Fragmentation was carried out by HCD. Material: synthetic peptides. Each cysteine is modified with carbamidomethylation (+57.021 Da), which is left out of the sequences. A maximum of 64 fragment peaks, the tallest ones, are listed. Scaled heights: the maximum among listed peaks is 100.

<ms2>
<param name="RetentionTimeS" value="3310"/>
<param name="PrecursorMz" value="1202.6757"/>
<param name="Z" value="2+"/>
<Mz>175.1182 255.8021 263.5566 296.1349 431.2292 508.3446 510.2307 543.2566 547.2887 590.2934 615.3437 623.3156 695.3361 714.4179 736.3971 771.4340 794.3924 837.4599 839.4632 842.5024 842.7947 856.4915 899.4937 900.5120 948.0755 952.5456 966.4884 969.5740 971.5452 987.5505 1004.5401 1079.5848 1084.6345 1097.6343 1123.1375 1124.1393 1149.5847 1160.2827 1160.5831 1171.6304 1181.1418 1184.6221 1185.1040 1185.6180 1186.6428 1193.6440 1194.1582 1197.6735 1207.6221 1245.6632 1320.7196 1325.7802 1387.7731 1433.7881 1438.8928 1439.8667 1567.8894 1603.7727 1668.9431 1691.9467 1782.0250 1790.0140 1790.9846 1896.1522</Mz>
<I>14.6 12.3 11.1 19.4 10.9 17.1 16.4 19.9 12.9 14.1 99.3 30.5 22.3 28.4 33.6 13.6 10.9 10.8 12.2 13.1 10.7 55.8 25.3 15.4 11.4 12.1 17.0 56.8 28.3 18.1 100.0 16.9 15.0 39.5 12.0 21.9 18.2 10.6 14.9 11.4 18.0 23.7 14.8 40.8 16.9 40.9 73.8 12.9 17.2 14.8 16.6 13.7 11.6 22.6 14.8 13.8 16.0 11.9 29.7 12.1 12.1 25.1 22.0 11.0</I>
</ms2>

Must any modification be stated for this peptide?
Nope.

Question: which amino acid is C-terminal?
R, that is, arginine.

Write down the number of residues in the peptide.
21 residues long.

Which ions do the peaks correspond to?
y(1) 175.1182 | y(5) 615.3437 | y(6) 714.4179 | y(7) 842.5024 | y(8) 971.5452 | y(9) 1084.6345 | y(11) 1325.7802 | y(13) 1567.8894 | y(14) 1668.9431 | y(15) 1782.0250 | y(16)^2 948.0755 | b(3) 296.1349 | b(5) 510.2307 | b(6) 623.3156 | b(7) 736.3971 | b(8) 837.4599 | b(9) 966.4884 | b(10) 1079.5848 | b(11) 1207.6221 | b(12) 1320.7196 | b(13) 1433.7881 | b(16) 1790.0140 | parent-NH3^2 1194.1582

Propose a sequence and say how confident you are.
{"ASHVDLLTELQLLEKVPTLER": "confident, 99%"}

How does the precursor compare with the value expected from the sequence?
By calculation the m/z is 1202.6759, which means an error of -0.2 ppm.